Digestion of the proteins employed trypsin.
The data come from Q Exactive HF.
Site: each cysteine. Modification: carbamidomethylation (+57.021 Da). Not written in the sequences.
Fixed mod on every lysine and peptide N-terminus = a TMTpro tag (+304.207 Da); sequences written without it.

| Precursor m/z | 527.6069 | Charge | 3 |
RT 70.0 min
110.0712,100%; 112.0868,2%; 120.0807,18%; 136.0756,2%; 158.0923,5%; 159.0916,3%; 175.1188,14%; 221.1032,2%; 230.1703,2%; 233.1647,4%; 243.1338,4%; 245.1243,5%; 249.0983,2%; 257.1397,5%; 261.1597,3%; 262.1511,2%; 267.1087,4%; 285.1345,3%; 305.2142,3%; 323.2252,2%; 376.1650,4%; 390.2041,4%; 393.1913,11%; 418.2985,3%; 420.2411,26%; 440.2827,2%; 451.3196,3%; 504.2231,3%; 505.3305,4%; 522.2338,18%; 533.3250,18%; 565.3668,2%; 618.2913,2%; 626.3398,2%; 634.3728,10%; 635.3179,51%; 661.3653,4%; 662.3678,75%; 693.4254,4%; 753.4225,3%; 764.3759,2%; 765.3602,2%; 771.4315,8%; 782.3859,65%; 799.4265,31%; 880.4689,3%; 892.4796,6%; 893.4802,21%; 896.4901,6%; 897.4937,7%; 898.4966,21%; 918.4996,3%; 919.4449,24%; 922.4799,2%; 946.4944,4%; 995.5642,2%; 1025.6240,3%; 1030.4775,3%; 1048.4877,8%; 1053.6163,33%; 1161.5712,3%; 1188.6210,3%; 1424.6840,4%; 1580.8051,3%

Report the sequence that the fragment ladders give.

Precursor neutral mass is 1579.799 Da (m/z 527.6069, charge state 3+).

Reading the y ions from the C-terminus, with water plus a proton (19.018) as the start:
y1 175.1188: +156.1010 = R
y2 262.1511: +87.0323 = S
y3 393.1913: +131.0402 = M
y4 522.2338: +129.0425 = E
y5 635.3179: +113.0841 = L/I
y6 782.3859: +147.0680 = F
y7 919.4449: +137.0590 = H
y8 1048.4877: +129.0428 = E
y9 1161.5712: +113.0835 = L/I
Last y -> MH+ (whole peptide): 419.23 = D with the terminal +304.21

For the b series, read from the N-terminus and start from a proton (1.007):
b1 420.2411: +419.2338 = D with the terminal +304.21
b2 533.3250: +113.0839 = L/I
b3 662.3678: +129.0428 = E
b4 799.4265: +137.0587 = H
b5 946.4944: +147.0679 = F
b7 1188.6210: +242.1266 = a gap that may be E + L/I (this step gives no order)
The whole peptide (MH+ - H2O) lies 374.17 above the last b ion, matching a gap, left open

Peptide matched to the spectrum: DIEHFLEMSR, computed mass 1579.799 Da. The mass differences alone cannot distinguish L from I.

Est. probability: 99%
Fragment assignments: imm. H at 110.0712 | b3 at 662.3678 | y6 at 782.3859 | y5 at 635.3179 | b4 at 799.4265 | b1 at 420.2411 | y7 at 919.4449 | b2 at 533.3250 | y4 at 522.2338 | imm. F at 120.0807 | y1 at 175.1188 | y3 at 393.1913 | a3 at 634.3728 | y8 at 1048.4877 | a4 at 771.4315 | y1-NH3 at 158.0923 | y2-NH3 at 245.1243 | int(HF-CO) at 257.1397 | b5 at 946.4944 | int(FLE) at 390.2041 | a2 at 505.3305 | int(IE) at 243.1338 | y3-NH3 at 376.1650 | int(FL-CO) at 233.1647 | int(EH) at 267.1087 | int(HF) at 285.1345 | int(FL) at 261.1597 | prec at 1580.8051 | a5 at 918.4996 | y8-H2O at 1030.4775 | y4-H2O at 504.2231 | b7 at 1188.6210 | y9 at 1161.5712 | intact tag at 305.2142 | y2 at 262.1511 | int(EH-H2O) at 249.0983 | y6-NH3 at 765.3602 | y6-H2O at 764.3759 | imm. R-NH3 at 112.0868 | y5-NH3 at 618.2913